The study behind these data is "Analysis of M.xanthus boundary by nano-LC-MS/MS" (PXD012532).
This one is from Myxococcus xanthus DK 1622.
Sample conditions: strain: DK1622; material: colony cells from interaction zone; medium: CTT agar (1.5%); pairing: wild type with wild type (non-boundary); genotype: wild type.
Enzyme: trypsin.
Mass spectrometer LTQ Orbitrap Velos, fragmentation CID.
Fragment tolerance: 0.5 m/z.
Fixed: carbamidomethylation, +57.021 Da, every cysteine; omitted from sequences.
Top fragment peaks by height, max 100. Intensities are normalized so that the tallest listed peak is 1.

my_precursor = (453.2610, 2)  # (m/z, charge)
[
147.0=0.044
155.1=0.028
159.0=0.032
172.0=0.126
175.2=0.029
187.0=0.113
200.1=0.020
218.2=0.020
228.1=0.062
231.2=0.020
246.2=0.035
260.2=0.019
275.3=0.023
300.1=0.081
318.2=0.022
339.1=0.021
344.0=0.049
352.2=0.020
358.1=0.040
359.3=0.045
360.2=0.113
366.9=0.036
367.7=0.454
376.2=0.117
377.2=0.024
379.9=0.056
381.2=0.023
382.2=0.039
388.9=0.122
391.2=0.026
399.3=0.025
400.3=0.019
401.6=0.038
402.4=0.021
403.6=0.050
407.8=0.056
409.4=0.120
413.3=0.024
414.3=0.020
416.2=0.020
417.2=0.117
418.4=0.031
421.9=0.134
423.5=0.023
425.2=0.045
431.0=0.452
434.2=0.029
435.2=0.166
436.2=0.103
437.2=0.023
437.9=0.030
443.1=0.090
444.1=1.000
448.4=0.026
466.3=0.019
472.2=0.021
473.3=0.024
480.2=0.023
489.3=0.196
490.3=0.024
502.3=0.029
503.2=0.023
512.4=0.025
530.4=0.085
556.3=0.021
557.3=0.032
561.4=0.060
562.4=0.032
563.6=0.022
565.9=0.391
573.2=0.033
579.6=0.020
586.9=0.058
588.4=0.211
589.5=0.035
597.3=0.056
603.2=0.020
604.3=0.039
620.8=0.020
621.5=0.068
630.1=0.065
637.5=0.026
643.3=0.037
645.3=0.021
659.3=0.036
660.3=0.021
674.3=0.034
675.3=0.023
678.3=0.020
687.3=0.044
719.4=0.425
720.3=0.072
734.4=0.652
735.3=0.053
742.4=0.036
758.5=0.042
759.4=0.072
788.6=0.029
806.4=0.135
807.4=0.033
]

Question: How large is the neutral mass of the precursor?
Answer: Using (m/z − 1.00728) × 2, the mass is 904.507 Da.

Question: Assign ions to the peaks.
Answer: 147.0 -> y1, 187.0 -> b2, 300.1 -> b3-H2O, 318.2 -> b3, 360.2 -> y6++, 376.2 -> y3, 377.2 -> y3 isotope, 399.3 -> b4-H2O, 417.2 -> b4, 418.4 -> b4 isotope, 444.1 -> prec-H2O++, 489.3 -> y4, 490.3 -> y4 isotope, 530.4 -> b5, 588.4 -> y5, 589.5 -> y5 isotope, 719.4 -> y6, 720.3 -> y6 isotope, 759.4 -> b7, 806.4 -> y7, 807.4 -> y7 isotope

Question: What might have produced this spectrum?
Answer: VSMVITQK (99%)

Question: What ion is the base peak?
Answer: Assignment for m/z 444.1: prec-H2O++, i.e. the whole peptide after loss of water.